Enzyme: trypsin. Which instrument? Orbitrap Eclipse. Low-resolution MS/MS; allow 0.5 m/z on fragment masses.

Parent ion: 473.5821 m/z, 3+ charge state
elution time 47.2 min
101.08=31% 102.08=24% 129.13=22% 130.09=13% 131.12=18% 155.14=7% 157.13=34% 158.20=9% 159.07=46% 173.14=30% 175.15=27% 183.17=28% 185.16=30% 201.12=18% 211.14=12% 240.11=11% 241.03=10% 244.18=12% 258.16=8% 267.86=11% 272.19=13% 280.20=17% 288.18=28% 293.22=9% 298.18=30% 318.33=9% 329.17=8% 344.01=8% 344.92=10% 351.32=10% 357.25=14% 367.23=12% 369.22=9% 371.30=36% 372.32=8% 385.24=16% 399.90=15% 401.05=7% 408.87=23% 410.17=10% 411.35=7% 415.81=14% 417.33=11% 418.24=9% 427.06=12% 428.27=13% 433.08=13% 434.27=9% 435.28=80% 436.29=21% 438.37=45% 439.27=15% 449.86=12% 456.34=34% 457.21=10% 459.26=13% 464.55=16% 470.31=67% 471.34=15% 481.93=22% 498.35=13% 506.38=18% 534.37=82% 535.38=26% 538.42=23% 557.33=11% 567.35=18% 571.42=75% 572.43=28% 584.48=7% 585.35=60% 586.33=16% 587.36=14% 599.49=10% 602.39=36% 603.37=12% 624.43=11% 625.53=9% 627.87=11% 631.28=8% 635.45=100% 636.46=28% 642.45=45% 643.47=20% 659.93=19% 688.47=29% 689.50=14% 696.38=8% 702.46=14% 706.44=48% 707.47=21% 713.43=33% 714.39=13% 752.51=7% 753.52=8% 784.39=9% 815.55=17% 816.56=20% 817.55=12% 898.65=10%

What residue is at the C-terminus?
Arginine, i.e. R.

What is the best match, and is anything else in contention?
* SPLSAEQATVM[+15.9949]IR [98%]

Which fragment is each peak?
175.15: y1, 288.18: y2, 435.28: y3, 534.37: y4, 635.45: y5, 706.44: y6, 185.16: b2, 298.18: b3, 385.24: b4, 456.34: b5, 585.35: b6, 293.22: b6++, 713.43: b7, 784.39: b8, 417.33: y3-H2O, 280.20: b3-H2O, 367.23: b4-H2O, 567.35: b6-H2O, 696.38: b7-NH3, 157.13: a2 or y1-H2O, 357.25: b7++ or a4, 436.29: y3 isotope, 457.21: b5 isotope, 535.38: y4 isotope, 586.33: b6 isotope, 636.46: y5 isotope, 707.47: y6 isotope, 714.39: b7 isotope

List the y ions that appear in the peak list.
y1, y2, y3, y4, y5 and y6.

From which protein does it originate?
Myosin H (TGME49_243250, A0A125YQD4), residues 410 to 422.